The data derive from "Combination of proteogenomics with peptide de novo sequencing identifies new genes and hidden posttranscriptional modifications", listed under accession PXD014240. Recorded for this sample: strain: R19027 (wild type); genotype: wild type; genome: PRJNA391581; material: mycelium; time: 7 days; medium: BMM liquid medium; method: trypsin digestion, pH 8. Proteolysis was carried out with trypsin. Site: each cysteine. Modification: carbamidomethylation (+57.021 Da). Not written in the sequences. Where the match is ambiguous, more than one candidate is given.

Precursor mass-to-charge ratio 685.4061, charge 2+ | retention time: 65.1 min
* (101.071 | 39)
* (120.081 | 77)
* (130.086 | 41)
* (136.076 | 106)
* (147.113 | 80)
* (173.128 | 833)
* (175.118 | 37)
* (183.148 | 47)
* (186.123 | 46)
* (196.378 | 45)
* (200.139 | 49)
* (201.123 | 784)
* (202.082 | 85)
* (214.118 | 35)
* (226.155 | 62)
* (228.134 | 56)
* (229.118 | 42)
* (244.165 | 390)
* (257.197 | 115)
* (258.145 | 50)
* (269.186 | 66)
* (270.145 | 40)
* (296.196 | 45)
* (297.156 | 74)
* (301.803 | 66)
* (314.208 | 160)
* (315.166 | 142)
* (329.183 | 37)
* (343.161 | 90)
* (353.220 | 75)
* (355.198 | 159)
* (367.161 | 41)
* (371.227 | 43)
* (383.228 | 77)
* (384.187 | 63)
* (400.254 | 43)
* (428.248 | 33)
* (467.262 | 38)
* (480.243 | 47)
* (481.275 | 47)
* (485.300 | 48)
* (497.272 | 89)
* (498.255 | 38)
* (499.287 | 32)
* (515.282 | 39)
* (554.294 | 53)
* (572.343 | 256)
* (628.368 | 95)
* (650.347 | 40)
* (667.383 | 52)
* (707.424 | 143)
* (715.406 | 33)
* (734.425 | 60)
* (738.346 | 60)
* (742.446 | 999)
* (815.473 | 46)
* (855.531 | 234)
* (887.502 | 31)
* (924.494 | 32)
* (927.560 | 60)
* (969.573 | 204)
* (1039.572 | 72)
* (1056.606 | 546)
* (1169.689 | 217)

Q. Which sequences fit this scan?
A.
1) SIISNIGLSIQPK | high

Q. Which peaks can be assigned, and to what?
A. [(101.071, "Q immonium"), (130.086, "y1-NH3"), (147.113, "y1"), (173.128, "a2"), (200.139, "internal NI-CO"), (201.123, "b2"), (202.082, "internal SN"), (226.155, "y2-H2O"), (228.134, "internal NI"), (244.165, "y2"), (258.145, "internal GLS"), (296.196, "b3-H2O"), (297.156, "internal ISN-H2O"), (314.208, "b3"), (315.166, "internal ISN"), (329.183, "internal SIQ"), (355.198, "y3-NH3"), (371.227, "internal IGLS"), (383.228, "b4-H2O"), (428.248, "internal IISN"), (497.272, "b5-H2O"), (498.255, "b5-NH3"), (515.282, "b5"), (572.343, "y5"), (628.368, "b6"), (667.383, "b7-H2O"), (742.446, "y7"), (855.531, "y8"), (969.573, "y9"), (1039.572, "y10-NH3"), (1056.606, "y10"), (1169.689, "y11")]

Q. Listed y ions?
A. y1, y2, y5, y7, y8, y9, y10 and y11.

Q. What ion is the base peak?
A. m/z 742.446 = y7; the last 7 residues (GLSIQPK), charge 1+.